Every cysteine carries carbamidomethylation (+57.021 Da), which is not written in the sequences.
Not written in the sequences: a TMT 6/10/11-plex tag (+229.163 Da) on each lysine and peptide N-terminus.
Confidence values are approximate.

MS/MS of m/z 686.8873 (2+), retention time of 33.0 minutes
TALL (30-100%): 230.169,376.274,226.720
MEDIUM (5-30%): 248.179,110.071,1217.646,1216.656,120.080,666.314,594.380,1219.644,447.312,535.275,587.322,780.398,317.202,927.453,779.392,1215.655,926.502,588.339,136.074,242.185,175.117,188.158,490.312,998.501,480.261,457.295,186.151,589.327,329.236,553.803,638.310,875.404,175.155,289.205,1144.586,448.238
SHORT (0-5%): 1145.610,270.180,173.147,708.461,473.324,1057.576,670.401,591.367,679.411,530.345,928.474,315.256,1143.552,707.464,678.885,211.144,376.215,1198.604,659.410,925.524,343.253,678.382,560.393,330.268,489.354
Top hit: SMSMIFAK - 0.90
Modifications: only the fixed ones
Chemical formula: C56[13C]8H107N11[15N]2O15S2
Calculated mass: 1371.7660 Da
Precursor mass error: -4.3 ppm
Explained intensity: 42%
Observed mass: 1371.760 Da
Order not shown by the fragments: none
Assignments:
y1+: 376.274
y2+: 447.312
y3+: 594.380
y4+: 707.464
y6+: 925.524
b1+: 317.202
b2+: 448.238
b3+: 535.275
b4+: 666.314
b5+: 779.392
a1+: 289.205
a4+: 638.310
parent-NH3++: 678.382
immonium F: 120.080
intact tag: 230.169
parent-NH3++ iso1: 678.885

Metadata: Material from Arabidopsis thaliana was analysed. The sample: material: whole seedlings. The digest was prepared with trypsin. MS/MS on Q Exactive, fragmentation by HCD.